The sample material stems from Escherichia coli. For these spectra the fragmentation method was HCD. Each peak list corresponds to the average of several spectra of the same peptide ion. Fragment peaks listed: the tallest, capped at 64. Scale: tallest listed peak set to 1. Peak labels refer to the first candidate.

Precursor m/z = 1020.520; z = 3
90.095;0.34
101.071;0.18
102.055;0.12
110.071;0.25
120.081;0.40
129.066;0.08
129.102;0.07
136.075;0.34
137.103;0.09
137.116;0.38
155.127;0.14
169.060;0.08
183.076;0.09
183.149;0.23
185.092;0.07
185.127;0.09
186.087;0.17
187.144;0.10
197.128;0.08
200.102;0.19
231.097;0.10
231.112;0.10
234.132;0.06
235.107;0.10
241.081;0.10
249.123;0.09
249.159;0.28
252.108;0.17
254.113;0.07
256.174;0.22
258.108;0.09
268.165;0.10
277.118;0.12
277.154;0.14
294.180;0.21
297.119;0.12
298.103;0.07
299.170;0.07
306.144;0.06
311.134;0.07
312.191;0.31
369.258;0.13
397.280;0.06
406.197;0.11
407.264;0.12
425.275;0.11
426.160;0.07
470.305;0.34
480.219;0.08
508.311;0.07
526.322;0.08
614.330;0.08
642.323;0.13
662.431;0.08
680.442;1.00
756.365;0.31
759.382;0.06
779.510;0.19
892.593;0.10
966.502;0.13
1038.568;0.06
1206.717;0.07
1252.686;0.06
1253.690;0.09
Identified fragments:
* 120.081 = imm(F)
* 136.075 = imm(Y)
* 756.365 = b6
* 312.191 = int PIT
* 249.159 = a2
* 110.071 = imm(H)
* 294.180 = int PIT-H2O
* 101.071 = imm(Q)
* 277.154 = b2
* 642.323 = b5
* 966.502 = b8
* 102.055 = imm(E)
* 425.275 = int PITL
* 406.197 = b3
* 480.219 = int EVHN
* 526.322 = int PITLT
* 614.330 = a5
Interpretation: YIEVHNPLSTTEAQF(deam)EGQEIVPITLTK(deam) 60%